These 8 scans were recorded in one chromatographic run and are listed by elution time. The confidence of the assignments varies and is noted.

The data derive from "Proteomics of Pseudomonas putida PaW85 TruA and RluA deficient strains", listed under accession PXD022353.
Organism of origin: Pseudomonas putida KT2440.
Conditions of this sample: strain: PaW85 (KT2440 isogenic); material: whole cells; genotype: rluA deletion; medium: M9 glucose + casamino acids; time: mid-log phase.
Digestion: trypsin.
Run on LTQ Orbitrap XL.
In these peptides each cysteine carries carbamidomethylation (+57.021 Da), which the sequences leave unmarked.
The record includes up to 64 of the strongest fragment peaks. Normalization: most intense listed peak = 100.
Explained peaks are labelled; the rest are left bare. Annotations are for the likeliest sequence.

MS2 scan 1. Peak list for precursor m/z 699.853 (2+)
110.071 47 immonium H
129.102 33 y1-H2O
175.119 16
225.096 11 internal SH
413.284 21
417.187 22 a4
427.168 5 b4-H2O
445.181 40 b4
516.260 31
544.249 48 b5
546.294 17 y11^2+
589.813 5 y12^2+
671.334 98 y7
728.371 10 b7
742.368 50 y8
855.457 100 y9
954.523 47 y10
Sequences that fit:
1) GYSHVLAPATTN(-17.03)GK	35%

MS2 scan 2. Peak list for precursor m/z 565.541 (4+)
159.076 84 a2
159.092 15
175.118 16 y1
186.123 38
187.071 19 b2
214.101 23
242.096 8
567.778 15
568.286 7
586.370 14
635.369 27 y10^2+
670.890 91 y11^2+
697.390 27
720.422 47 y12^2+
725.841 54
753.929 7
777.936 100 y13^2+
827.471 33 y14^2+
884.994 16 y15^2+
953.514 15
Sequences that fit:
1) DASDTDVDVALNRLNKLNER via the M+1 peak	90%
Cleavages seen: 8 of 19
Order not shown by the fragments: D1-A2, S3-T5, L11-E19

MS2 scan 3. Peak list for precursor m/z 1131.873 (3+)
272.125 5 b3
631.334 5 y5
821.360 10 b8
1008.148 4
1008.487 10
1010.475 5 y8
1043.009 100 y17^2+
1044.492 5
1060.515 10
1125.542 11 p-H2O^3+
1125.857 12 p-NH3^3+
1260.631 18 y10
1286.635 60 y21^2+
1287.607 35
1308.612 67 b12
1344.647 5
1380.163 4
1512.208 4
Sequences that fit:
1) VDGVYTADPFKDPHAEKFDHLTYDEVLDR via the M+1 peak	60%

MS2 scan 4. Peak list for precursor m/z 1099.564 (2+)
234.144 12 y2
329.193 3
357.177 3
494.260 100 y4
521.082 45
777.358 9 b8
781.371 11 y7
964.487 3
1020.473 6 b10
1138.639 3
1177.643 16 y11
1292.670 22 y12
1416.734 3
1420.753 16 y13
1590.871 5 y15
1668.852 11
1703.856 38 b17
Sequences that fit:
1) GFMEAAGLKN(+0.98)GLLITADPYSK via the M+1 peak	85%
Cleavages seen: 7 of 20
Order not shown by the fragments: G1-A6, G7-L8, G11-I14, T15-D17, P18-Y19, S20-K21

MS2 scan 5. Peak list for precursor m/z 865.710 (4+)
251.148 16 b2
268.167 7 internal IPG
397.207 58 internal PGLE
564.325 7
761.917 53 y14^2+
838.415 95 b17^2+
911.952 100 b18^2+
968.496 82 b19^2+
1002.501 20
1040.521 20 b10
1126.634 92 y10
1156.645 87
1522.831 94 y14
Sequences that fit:
1) HLGTVGGRFDPQGPAGQFIPGLEPLEGEIVIEK via the M+2 peak	60%

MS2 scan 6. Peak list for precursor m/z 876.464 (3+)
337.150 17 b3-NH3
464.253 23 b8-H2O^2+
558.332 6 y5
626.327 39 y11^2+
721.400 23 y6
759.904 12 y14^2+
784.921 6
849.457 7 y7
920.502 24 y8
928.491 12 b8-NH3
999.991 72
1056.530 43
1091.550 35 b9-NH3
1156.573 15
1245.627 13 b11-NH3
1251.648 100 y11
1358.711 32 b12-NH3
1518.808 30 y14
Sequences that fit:
1) QPQVELIHYPGLPSFAQYALAQR via the M+1 peak	85%
Cleavages seen: 6 of 22
Order not shown by the fragments: Q1-Y9, P10-L12, P13-F15, A19-R23

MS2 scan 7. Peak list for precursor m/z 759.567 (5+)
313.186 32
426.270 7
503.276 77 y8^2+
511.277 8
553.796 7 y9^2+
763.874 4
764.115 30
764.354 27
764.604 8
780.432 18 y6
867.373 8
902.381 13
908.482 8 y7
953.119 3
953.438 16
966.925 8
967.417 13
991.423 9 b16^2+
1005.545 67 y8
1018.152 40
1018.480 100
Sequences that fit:
1) NHFQSLQQHWDANEMDKISEFVTPQMLEFLK via the M+3 peak	50%

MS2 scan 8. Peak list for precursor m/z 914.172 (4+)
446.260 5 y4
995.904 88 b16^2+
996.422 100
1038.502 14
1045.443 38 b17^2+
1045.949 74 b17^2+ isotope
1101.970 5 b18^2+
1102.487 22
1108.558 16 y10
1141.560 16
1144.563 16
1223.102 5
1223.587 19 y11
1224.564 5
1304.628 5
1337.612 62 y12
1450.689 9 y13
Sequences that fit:
1) MKEAVSEMVHYDEYDYVIINDDFDTALADLK via the M+1 peak	60%